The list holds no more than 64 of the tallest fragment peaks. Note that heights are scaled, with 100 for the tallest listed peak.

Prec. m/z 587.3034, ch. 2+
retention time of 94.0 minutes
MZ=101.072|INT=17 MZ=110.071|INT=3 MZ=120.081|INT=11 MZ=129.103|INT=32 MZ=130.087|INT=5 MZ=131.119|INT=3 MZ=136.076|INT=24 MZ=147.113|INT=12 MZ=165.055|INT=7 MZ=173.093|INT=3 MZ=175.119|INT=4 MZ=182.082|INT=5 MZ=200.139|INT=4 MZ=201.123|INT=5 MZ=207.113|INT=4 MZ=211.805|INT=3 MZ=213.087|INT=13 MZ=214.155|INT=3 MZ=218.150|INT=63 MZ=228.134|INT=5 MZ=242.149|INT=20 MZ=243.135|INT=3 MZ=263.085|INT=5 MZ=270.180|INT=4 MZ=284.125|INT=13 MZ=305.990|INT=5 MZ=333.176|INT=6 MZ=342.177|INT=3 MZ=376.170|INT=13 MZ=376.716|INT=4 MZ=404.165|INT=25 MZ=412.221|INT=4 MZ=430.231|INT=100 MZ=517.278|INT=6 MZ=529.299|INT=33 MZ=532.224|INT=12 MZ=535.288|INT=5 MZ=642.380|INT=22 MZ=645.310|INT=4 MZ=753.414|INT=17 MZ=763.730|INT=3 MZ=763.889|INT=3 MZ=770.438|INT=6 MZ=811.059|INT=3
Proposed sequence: C(+39.99)FIQIVPDAK
Confidence: 70%
Competing matches: something else (30%)
Fragment assignments:
mz,ion
430.231,y4
218.150,y2
529.299,y5
129.103,y1-H2O
404.165,b3
642.380,y6
242.149,IQ internal
101.072,Q immonium
753.414,y7-NH3
376.170,a3
213.087,PD internal
284.125,PDA internal
147.113,y1
532.224,b4
120.081,F immonium
333.176,y3
770.438,y7
201.123,y2-NH3
130.087,y1-NH3
263.085,a2
376.716,y7-H2O++
200.139,y2-H2O
645.310,b5
412.221,y4-H2O
214.155,IQ-CO internal

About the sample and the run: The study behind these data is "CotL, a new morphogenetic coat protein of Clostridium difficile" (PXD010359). Species of origin: Clostridioides difficile 630. Recorded for this sample: strain: 630; material: spores; extract: total spore proteins, urea 8 M. The proteins were cleaved with trypsin. The peptide ions were fragmented by HCD; the mass spectrometer was Q Exactive HF.